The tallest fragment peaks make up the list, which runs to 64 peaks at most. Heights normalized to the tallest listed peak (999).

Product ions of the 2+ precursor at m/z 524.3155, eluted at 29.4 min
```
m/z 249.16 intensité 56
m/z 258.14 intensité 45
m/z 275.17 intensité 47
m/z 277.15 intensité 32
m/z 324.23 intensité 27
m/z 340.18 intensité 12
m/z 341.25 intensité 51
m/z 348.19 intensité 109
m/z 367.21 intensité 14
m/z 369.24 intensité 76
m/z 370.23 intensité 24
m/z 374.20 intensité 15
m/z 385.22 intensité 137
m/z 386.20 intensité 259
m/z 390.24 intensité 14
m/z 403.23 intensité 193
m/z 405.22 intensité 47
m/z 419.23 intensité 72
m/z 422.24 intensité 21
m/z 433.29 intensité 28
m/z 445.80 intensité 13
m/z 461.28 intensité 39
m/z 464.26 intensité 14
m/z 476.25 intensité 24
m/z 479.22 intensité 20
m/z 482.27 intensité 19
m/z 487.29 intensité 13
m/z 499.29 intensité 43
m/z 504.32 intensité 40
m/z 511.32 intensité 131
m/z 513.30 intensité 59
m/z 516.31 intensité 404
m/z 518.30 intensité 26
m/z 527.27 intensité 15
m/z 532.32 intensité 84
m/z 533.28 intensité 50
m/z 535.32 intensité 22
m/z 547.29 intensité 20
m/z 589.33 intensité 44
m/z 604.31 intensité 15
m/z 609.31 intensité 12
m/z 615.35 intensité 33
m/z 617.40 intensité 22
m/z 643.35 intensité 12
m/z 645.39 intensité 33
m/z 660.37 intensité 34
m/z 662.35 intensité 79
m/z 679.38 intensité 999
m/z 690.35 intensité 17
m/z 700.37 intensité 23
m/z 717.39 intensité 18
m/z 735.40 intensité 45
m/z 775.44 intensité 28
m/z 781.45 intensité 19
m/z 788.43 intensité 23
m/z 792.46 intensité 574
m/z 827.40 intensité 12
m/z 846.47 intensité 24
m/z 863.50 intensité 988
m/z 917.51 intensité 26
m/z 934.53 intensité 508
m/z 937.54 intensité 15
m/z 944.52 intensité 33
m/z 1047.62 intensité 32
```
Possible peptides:
* LAALYIQQK, 0.99
Formula: C49H82N12O13 | Calculated mass: 1046.6124 Da | Explained intensity: 81% | Bonds covered: 7 of 8 | Source protein: Pyruvate dehydrogenase E1 component subunit alpha (pdhA, A0A1M5GET3) | Protein positions: 26-34 | Neutral mass: 1046.616 Da
Fragment assignments: internal-LY-CO 249.16; y2-NH3 258.14; y2 275.17; internal-LY 277.15; internal-ALY 348.19; y3-H2O 385.22; y3-NH3 386.20; internal-LYI 390.24; y3 403.23; internal-AALY 419.23; y4-NH3 499.29; a5 504.32; y4 516.31; b5 532.32; a6 617.40; b6 645.39; y5-NH3 662.35; y5 679.38; y6-NH3 775.44; y6 792.46; y7-NH3 846.47; y7 863.50; y8-NH3 917.51; y8 934.53; parent 1047.62

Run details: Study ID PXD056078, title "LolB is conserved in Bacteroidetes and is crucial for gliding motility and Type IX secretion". Sample organism: Flavobacterium johnsoniae. Digestion of the proteins employed trypsin. Instrument used: timsTOF Pro.